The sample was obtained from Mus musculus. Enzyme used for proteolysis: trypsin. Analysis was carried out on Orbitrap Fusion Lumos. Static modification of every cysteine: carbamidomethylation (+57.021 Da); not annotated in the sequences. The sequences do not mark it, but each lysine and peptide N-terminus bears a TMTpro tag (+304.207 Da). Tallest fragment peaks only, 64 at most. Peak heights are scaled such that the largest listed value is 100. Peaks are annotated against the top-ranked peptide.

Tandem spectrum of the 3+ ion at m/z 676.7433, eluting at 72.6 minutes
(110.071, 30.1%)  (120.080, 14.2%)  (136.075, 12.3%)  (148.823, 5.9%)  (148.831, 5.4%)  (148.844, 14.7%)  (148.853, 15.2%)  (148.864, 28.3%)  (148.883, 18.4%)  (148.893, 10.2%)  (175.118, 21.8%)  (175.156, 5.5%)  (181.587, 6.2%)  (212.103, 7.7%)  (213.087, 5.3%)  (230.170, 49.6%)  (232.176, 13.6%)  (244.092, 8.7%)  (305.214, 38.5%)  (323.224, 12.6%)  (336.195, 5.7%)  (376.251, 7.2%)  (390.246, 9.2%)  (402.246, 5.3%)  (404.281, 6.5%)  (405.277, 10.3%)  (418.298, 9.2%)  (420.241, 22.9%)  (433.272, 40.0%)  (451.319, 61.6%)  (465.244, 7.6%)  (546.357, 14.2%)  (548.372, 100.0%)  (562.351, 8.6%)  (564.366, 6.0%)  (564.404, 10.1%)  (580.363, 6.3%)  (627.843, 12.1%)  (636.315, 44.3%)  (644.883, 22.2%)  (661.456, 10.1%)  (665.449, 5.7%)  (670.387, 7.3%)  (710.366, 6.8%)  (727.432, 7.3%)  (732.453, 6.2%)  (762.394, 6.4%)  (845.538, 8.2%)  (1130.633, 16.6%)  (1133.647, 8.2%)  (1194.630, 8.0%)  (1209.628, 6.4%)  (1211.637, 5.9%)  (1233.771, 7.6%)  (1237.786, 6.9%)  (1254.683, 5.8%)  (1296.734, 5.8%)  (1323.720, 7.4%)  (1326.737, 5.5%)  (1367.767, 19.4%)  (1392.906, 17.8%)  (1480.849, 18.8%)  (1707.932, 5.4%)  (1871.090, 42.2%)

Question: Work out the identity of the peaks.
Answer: 451.319 -> y1 +K, 548.372 -> y2 +P, 661.456 -> y3 +L, 1392.906 -> y7, 420.241 -> b1 +D, 636.315 -> b3 +TD, 1254.683 -> b6 +GKE, 627.843 -> b6^2, 1367.767 -> b7 +L, 1480.849 -> b8 +L, 732.453 -> internal GKEL, 305.214 -> tag ion

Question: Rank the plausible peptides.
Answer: DTDGKELLPK
Estimated probability: 99%

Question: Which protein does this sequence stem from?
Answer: 6-phosphogluconate dehydrogenase, decarboxylating (Pgd, Q9DCD0), residues 244 to 253.

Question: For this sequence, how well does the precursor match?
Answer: We calculate m/z 676.7434, so the error is -0.2 ppm.